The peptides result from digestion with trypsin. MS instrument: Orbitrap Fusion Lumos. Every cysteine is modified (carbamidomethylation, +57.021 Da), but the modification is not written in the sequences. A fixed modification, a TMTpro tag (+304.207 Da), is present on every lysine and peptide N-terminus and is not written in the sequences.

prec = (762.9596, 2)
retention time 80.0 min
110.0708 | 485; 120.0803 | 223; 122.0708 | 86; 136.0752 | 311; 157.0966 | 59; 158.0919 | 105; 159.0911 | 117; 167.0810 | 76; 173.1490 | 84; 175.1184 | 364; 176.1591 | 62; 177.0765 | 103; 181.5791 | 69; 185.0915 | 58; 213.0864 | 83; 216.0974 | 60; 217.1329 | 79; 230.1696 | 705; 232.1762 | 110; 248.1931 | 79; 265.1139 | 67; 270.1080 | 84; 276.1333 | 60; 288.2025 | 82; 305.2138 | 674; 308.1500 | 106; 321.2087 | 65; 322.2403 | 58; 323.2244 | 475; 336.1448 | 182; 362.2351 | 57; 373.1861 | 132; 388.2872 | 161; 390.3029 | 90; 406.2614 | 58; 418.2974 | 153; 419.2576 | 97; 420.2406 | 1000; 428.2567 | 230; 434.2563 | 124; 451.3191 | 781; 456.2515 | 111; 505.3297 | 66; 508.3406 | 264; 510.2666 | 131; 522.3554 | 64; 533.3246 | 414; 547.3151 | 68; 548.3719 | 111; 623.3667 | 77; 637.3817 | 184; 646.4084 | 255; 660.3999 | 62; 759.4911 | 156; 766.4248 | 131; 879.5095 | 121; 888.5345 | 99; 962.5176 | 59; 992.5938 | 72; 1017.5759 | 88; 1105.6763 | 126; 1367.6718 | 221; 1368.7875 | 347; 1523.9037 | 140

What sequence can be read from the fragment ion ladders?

The uncharged mass of the precursor at m/z 762.9596 (2+) is 1523.905 Da.

y ladder, starting at 19.018 for water plus a proton, read from the C-terminus:
y1 451.3191: +432.3013 = K(+304.21)
y2 508.3406: +57.0215 = G
y3 637.3817: +129.0411 = E
y4 766.4248: +129.0431 = E
y5 879.5095: +113.0847 = L/I
y6 992.5938: +113.0843 = L/I
y7 1105.6763: +113.0825 = L/I
Taking the last y ion from MH+ leaves 419.24 = perhaps D, after taking off the terminal +304.21

b ions: N-terminus first, starting mass one proton (1.007):
b1 420.2406: +419.2333 = perhaps D, after taking off the terminal +304.21
b2 533.3246: +113.0840 = L/I
b3 646.4084: +113.0838 = L/I
b4 759.4911: +113.0827 = L/I
b5 888.5345: +129.0434 = E
b6 1017.5759: +129.0414 = E
Beyond the last b ion, up to the whole peptide (MH+, less water): 489.33 = maybe G + K(+304.21); order not shown

Partial sequence: {419.2333}LLLEEGK. Any L could be I.

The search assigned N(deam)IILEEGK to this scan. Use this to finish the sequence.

Gap 419.2333 -> (tmtpro)-N(deam) (419.234)
Its calculated mass is 1523.906 Da, and the precursor gives 1523.905.

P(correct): 99%
Explained peaks: 451.32 y1 | 508.34 y2 | 637.38 y3 | 766.42 y4 | 879.51 y5 | 992.59 y6 | 1105.68 y7 | 420.24 b1 | 533.32 b2 | 646.41 b3 | 759.49 b4 | 888.53 b5 | 1017.58 b6 | 505.33 a2 | 305.21 cleaved tag